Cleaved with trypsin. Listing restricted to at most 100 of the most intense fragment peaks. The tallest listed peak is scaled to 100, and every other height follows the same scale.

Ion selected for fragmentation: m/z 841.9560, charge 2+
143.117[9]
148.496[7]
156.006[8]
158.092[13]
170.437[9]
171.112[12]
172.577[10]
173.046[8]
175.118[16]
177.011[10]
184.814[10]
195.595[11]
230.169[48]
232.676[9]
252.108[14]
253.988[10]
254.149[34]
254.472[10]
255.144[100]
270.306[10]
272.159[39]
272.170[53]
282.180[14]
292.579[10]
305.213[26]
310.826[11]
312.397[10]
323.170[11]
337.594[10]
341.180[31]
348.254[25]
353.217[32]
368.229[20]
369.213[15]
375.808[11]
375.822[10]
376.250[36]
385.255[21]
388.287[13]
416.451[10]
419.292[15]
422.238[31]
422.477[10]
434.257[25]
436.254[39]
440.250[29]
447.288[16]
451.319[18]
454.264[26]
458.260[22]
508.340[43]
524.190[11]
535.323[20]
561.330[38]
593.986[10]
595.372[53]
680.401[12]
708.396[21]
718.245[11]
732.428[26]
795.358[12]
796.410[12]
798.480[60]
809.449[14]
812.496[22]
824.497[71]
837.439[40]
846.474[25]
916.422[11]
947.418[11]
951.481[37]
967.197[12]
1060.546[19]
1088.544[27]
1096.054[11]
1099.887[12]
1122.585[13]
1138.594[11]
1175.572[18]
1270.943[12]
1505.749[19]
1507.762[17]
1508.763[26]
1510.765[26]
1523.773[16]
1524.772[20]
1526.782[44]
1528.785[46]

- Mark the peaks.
  451.319 -> y1, 508.340 -> y2, 595.372 -> y3, 732.428 -> y4, 846.474 -> y5, 1122.585 -> y7, 376.250 -> b1, 447.288 -> b2, 561.330 -> b3, 708.396 -> b4, 837.439 -> b5, 951.481 -> b6, 1088.544 -> b7, 1175.572 -> b8, 348.254 -> a1, 419.292 -> a2, 680.401 -> a4, 809.449 -> a5, 1060.546 -> a7, 305.213 -> cleaved tag

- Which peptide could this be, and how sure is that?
  (+304.21)-AANFENHSGK(+304.21) (confident, 99%)

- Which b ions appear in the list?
  b1, b2, b3, b4, b5, b6, b7 and b8.

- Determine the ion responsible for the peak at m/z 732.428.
  The ion y4 accounts for m/z 732.428: the last 4 residues (HSGK), charge 1+.

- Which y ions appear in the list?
  y1, y2, y3, y4, y5 and y7.

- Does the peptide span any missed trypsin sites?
  None.